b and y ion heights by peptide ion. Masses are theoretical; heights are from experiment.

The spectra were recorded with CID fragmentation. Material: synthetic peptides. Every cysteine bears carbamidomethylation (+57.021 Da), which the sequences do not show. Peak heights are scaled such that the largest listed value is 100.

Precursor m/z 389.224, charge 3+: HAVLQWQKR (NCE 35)
175.119  17 y1
209.103  41 b2
216.140  1 y3^2
275.161  3 b5^2
303.214  27 y2
308.172  25 b3
309.180  27 y4^2
368.200  8 b6^2
373.209  8 y5^2
421.256  41 b4
429.751  33 y6^2
431.272  52 y3
432.230  12 b7^2
479.285  100 y7^2
514.804  99 y8^2
549.314  43 b5
617.352  52 y4
735.394  3 b6
745.410  7 y5
858.494  3 y6
863.452  1 b7

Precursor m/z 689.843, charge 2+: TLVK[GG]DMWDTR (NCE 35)
215.139  7 b2
276.167  44 y2
314.207  5 b3
391.194  14 y3
533.243  19 y7^2
552.263  1 b8^2
556.345  16 b4
577.273  18 y4
582.777  100 y8^2
602.787  2 b9^2
639.319  5 y9^2
671.372  15 b5
708.313  14 y5
802.413  8 b6
823.340  41 y6
988.492  13 b7
1065.478  27 y7
1103.519  28 b8
1164.547  10 y8
1204.567  4 b9

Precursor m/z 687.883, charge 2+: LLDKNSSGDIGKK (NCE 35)
227.175  5 b2
275.208  4 y2
332.229  14 y3
342.202  10 b3
445.313  98 y4
453.238  4 y9^2
465.730  1 b9^2
470.297  7 b4
517.285  72 y10^2
522.272  1 b10^2
560.340  4 y5
574.799  72 y11^2
584.340  18 b5
614.830  15 b12^2
617.362  12 y6
631.341  17 y12^2
671.372  11 b6
704.394  25 y7
758.404  6 b7
791.426  45 y8
815.426  4 b8
905.469  100 y9
930.453  96 b9
1033.564  15 y10
1043.537  28 b10
1100.558  11 b11
1148.591  24 y11
1228.653  33 b12

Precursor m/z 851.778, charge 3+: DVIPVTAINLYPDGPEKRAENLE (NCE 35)
328.187  3 b3
571.794  2 y10^2
677.833  1 y12^2
759.365  2 y13^2
872.929  3 y15^2
929.471  3 y16^2
964.989  3 y17^2
1015.513  6 y18^2
1113.574  100 y20^2
1170.116  5 y21^2
1203.637  1 b22^2

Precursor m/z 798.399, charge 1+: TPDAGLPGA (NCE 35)
244.129  3 y3
314.135  2 b3
357.213  3 y4
385.172  2 b4
442.193  4 b5
485.272  2 y6
555.277  100 b6
600.299  2 y7
652.330  5 b7
697.352  1 y8
709.352  10 b8

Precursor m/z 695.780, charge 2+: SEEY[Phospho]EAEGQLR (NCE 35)
217.082  6 b2
288.203  20 y2
346.124  7 b3
416.262  11 y3
473.283  100 y4
523.221  2 y8^2
587.742  47 y9^2
589.154  29 b4
602.326  51 y5
652.264  5 y10^2
673.363  51 y6
718.197  17 b5
789.234  21 b6
802.405  35 y7
918.276  45 b7
975.298  6 b8
1045.435  30 y8
1103.356  20 b9
1174.478  17 y9
1216.441  26 b10

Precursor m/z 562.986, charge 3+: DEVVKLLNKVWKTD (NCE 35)
235.092  6 y2
245.077  44 b2
286.158  3 b5^2
324.671  9 y5^2
344.145  22 b3
363.187  8 y3
388.719  6 y6^2
443.214  6 b4
445.740  5 y7^2
502.282  4 y8^2
520.311  2 b9^2
549.267  39 y4
569.845  2 b10^2
571.309  2 b5
622.872  41 y10^2
648.335  28 y5
662.885  9 b11^2
672.406  46 y11^2
684.393  6 b6
721.940  100 y12^2
726.932  44 b12^2
776.430  4 y6
777.456  8 b13^2
786.461  2 y13^2
797.477  7 b7
890.473  4 y7
911.520  4 b8
1003.557  2 y8
1039.615  5 b9
1116.641  2 y9
1138.683  1 b10

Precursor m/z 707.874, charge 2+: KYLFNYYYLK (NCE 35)
260.197  6 y2
292.166  6 b2
405.250  7 b3
423.260  11 y3
552.318  9 b4
586.324  12 y4
643.826  4 y9^2
666.361  2 b5
749.387  12 y5
829.424  8 b6
863.430  29 y6
992.488  15 b7
1010.498  64 y7
1123.582  90 y8
1155.551  28 b8
1268.635  33 b9
1286.646  100 y9

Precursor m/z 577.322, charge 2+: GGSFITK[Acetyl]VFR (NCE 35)
175.119  7 y1
202.082  2 b3
322.187  47 y2
349.151  9 b4
403.250  3 y6^2
416.732  3 b8^2
421.256  33 y3
462.235  33 b5
476.784  12 y7^2
520.300  9 y8^2
548.811  7 y9^2
563.282  14 b6
591.361  30 y4
692.409  100 y5
733.388  18 b7
805.493  38 y6
832.456  31 b8
952.561  9 y7
979.525  24 b9

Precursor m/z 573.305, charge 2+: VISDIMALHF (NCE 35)
166.086  3 y1
213.160  22 b2
300.192  3 b3
303.145  14 y2
415.219  8 b4
416.229  9 y3
467.229  3 y8^2
487.266  22 y4
490.765  36 b9^2
523.771  2 y9^2
528.303  16 b5
618.307  28 y5
659.343  12 b6
730.380  6 b7
731.391  9 y6
843.464  11 b8
846.418  8 y7
933.450  100 y8
980.523  14 b9
1046.534  1 y9

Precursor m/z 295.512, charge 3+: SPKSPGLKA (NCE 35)
157.097  14 b3^2
185.092  9 b2
200.613  9 b4^2
218.150  41 y2
243.158  50 y5^2
249.140  32 b5^2
277.650  91 b6^2
286.674  32 y6^2
313.187  18 b3
331.234  41 y3
350.721  41 y7^2
388.255  77 y4
398.240  14 b8^2
399.248  100 y8^2
400.219  77 b4
485.308  5 y5

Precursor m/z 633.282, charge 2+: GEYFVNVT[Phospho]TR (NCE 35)
187.071  1 b2
276.167  15 y2
350.135  29 b3
457.181  57 y3
497.203  26 b4
540.250  60 y8^2
556.249  23 y4
596.271  48 b5
604.771  3 y9^2
670.292  100 y5
710.314  9 b6
769.360  72 y6
809.383  33 b7
916.429  36 y7
990.397  2 b8
1079.492  7 y8
1091.444  1 b9